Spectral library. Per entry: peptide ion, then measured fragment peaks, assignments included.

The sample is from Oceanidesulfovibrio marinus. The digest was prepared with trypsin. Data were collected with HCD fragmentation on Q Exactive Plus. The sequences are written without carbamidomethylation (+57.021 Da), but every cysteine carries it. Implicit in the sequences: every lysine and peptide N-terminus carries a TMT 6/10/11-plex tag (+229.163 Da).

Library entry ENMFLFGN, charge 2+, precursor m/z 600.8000
101.071 16
102.055 38 E immonium
103.055 23
104.053 29 M immonium
110.071 55
120.081 999 F immonium
133.061 307 y1
136.076 92
155.081 33
159.091 199
169.097 14
170.060 24
172.071 17 y2-H2O
173.055 246 y2-NH3
175.119 60
177.102 20 internal-FG-CO
185.092 21
186.087 34
186.112 36
187.086 16
190.082 218 y2
197.128 18
199.181 14
201.123 15
205.097 61 internal-FG
213.086 22
214.107 86
215.139 20
216.098 20
226.154 15
227.102 14
228.979 15
229.118 14
230.170 141 tag ion
233.165 34 internal-FL-CO
248.180 29
261.160 26 internal-FL
268.165 17
273.119 16
285.144 102
288.202 20
299.102 25
320.123 19 y3-NH3
322.012 25
324.118 112
337.150 68 y3
337.225 31
343.253 24
359.212 20 b1
365.239 19
370.728 19
376.185 15
376.275 201
383.191 41
399.187 67
414.290 29
429.586 21
430.286 25
473.256 67 b2
487.307 35
489.359 102
501.323 50
512.271 21
521.287 14
527.374 34
529.354 14
535.283 37
546.382 36
558.382 14
576.301 37 a3
576.389 25
586.376 97
604.295 209 b3
604.383 76
612.321 116
643.396 49
654.865 21
656.390 21
668.863 50
672.442 13
673.444 217
717.472 33
723.367 60 a4
740.457 26
750.369 14
751.364 325 b4
762.473 13
766.408 18
790.467 17
812.516 14
813.513 19
836.451 40 a5
842.502 15
863.450 13
864.448 284 b5
968.563 32
983.522 18 a6
1011.516 41 b6
1068.541 14 b7
1069.553 24
Posterior probability: 99%

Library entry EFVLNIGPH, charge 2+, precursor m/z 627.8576
101.071 67
102.055 76 E immonium
104.053 48
110.072 436 H immonium
116.071 36
120.081 249 F immonium
136.076 656
155.081 84 internal-GP
156.077 944 y1
159.092 47
175.119 104
183.149 38
187.071 63
197.128 44
201.123 135
207.124 117
221.092 33
227.103 45
228.134 99 internal-LN
229.119 63
230.077 34
230.170 470 tag ion
231.124 44
235.119 620 y2-H2O
237.168 67
244.093 39
248.181 96
251.103 41
253.129 999 y2
274.130 35
275.114 72
292.140 101 y3-H2O
301.102 55
301.243 59
310.151 716 y3
320.137 46
329.195 56
329.238 141
331.217 73 a1
343.255 65
359.213 165 b1
359.720 41
376.275 586
400.172 49
414.292 75
416.742 42
423.235 175 y4
442.323 78
447.313 37
463.307 74
473.328 533
489.359 68
505.318 35
506.281 229 b2
512.799 43
527.375 82
529.318 37
537.277 72 y5
539.339 48
543.333 38
546.381 372
557.347 374
561.356 40
569.801 61
576.394 61
577.354 66 a3
586.413 79
588.356 66
589.350 49
596.855 83
598.317 39
598.837 51
600.393 49
604.854 35
605.349 486 b3
610.413 37
618.851 121 prec-H2O++
619.347 142 prec-NH3++
634.359 42
650.366 43 y6
656.349 53
659.464 39
701.439 54
718.434 341 b4
742.506 63
743.414 66
747.414 44
765.376 46
774.493 77
800.434 34
804.482 84 a5
816.467 264
832.477 825 b5
896.497 38 y8
917.570 55 a6
945.562 235 b6
985.558 43 b7-NH3
1002.583 445 b7
1036.555 38
1097.582 39
Posterior probability: 99%